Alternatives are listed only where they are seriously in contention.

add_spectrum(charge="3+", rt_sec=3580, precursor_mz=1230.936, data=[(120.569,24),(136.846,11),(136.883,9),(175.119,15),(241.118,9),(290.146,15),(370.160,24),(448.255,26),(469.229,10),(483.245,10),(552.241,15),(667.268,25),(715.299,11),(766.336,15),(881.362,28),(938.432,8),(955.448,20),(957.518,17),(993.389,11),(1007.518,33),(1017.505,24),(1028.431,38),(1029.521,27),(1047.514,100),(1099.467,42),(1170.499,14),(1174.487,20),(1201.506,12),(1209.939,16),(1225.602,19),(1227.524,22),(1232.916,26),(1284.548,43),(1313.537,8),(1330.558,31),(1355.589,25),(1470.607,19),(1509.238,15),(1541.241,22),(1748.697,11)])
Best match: (+26)-VDELKGTLQTM(ox)MAENIRDNTELNAVTTELQDR (0.20) / (+26)-VDELKGTLQTMM(ox)AENIRDNTELNAVTTELQDR (0.20) / another sequence or form (0.60)
Same sequence; the site is what is uncertain.
Neutral mass: 3689.786 Da
Peak identities, assuming the first: y_1 at 175.12; b_2 at 241.12; y_2 at 290.15; b_3 at 370.16; b_4 at 483.25

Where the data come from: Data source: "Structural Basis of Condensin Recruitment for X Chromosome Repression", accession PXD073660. Organism: Caenorhabditis elegans. The sample: treatment: BS3 cross-linking; dose: 0.5 mM BS3; extract: in-gel trypsin digest of cross-linked bands. The peptides come from proteins digested with trypsin. Instrument | Orbitrap Ascend.